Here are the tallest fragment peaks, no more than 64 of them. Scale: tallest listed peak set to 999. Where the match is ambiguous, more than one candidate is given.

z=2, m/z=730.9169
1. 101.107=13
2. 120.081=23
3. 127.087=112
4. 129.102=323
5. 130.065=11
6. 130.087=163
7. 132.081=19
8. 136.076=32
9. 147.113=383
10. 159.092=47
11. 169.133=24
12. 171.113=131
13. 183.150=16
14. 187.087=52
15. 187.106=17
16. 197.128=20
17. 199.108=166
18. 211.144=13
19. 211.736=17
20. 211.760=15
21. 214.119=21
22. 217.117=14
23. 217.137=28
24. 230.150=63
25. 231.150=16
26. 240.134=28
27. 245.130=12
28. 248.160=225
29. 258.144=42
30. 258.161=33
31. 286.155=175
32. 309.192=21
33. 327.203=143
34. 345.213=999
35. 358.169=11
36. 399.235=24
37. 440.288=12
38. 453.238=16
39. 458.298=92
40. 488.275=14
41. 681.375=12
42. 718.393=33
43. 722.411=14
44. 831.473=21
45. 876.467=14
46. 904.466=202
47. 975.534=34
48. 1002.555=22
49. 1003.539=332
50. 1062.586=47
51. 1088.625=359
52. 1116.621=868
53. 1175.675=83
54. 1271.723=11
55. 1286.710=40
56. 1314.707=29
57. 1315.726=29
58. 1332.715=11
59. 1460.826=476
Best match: VWIYRGEVLPTK
Estimated confidence: 99%
Formula: C70H109N17O17
Calculated monoisotopic mass: 1459.8187 Da
Mass error: +0.4 ppm
Matched intensity: 89%
Backbone bonds with an ion: 9 of 11
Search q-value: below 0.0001
Source protein: Small ribosomal subunit protein uS3 (rpsC, P21465)
Species: Bacillus subtilis
Residues the ladder does not order: Y4-R5, G6-E7
Fragment ions: 101.107: imm. K | 129.102: y1-H2O | 130.087: y1-NH3 | 136.076: imm. Y | 147.113: y1 | 159.092: imm. W | 171.113: internal PT-CO | 183.150: internal LP-CO | 199.108: internal PT | 211.144: internal LP | 230.150: y2-H2O | 248.160: y2 | 258.161: a2 | 286.155: b2 | 327.203: y3-H2O | 345.213: y3 | 399.235: b3 | 440.288: y4-H2O | 458.298: y4 | 681.375: y11++ | 718.393: b5 | 722.411: prec-NH3++ | 876.467: a7 | 904.466: b7 | 975.534: a8 | 1003.539: b8 | 1062.586: y9 | 1088.625: a9 | 1116.621: b9 | 1175.675: y10 | 1314.707: b11 | 1460.826: prec

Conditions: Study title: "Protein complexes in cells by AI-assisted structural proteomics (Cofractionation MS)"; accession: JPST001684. Source organism: Bacillus subtilis subsp. subtilis str. 168. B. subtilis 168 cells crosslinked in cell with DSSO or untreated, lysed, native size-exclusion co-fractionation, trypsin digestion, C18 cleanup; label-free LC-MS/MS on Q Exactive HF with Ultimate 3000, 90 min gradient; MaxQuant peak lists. Sample details: strain: 168. Proteins were cut into peptides with trypsin.